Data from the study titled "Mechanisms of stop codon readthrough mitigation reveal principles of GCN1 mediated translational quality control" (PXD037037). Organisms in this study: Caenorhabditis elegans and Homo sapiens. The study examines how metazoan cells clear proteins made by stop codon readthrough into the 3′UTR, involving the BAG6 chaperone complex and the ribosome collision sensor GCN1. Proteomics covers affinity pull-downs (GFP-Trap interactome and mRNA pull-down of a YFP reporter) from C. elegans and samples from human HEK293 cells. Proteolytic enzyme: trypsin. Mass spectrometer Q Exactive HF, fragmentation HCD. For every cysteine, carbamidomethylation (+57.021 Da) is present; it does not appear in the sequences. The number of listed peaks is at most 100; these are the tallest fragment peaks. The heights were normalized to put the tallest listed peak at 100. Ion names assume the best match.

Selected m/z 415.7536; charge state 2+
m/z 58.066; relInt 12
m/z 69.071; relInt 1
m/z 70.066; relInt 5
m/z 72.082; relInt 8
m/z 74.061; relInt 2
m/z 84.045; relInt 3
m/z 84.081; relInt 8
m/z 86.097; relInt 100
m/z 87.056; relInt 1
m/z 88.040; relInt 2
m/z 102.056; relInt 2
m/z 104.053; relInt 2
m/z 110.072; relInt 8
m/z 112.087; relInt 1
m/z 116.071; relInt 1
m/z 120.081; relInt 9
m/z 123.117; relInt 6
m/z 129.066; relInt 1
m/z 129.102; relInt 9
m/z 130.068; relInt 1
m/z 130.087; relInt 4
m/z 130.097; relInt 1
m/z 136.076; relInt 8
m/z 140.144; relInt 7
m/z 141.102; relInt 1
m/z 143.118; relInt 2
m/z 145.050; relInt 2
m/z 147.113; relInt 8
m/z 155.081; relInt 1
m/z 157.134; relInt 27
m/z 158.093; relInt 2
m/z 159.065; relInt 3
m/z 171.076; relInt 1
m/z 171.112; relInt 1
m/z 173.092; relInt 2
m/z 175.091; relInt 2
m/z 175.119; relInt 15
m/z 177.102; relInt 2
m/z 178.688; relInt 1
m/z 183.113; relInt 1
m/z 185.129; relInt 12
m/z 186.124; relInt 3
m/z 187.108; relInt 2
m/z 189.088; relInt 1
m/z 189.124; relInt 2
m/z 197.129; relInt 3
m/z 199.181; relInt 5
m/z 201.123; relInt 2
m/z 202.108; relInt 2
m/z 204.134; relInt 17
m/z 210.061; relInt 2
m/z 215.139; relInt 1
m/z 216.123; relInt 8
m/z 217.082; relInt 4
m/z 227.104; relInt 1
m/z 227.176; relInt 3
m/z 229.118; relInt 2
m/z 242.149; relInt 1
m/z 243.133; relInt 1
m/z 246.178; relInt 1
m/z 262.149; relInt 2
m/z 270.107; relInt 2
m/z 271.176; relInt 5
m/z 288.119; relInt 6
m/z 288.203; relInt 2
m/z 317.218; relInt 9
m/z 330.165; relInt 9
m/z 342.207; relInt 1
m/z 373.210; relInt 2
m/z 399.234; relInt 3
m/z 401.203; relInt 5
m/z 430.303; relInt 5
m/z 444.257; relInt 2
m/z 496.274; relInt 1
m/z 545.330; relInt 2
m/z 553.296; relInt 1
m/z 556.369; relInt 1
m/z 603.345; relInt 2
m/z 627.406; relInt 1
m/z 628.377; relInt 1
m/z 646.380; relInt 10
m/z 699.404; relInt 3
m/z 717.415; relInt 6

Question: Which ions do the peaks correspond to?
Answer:
147.113 → y1 +K
204.134 → y2 +G
317.218 → y3 +L
430.303 → y4 +L
545.330 → y5 +D
646.380 → y6 +T
717.415 → y7 +A
185.129 → b2 +LA
401.203 → b4 +TD
129.102 → y1-H2O
130.087 → y1-NH3
186.124 → y2-H2O
187.108 → y2-NH3
699.404 → y7-H2O
496.274 → b5-H2O
157.134 → a2
373.210 → a4
143.118 → internal LG-CO
155.081 → internal AT-H2O
171.112 → internal LG
173.092 → internal AT
189.088 → internal TD-CO
199.181 → internal LL-CO
201.123 → internal DL-CO
217.082 → internal TD
227.176 → internal LL
229.118 → internal DL
270.107 → internal ATD-H2O
288.119 → internal ATD
330.165 → internal TDL
74.061 → imm T
84.081 → imm K-NH3
86.097 → imm L/I
88.040 → imm D

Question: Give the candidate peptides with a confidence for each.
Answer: LATDLLGK
Confidence: confident
Alternatives: -

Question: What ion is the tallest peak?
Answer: The ion imm L/I gives the peak at m/z 86.097; it corresponds to the immonium ion of leucine or isoleucine.

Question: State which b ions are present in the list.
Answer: b2 and b4.

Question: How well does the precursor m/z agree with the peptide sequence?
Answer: From the calculated m/z, 415.7527, an error of +2.1 ppm follows.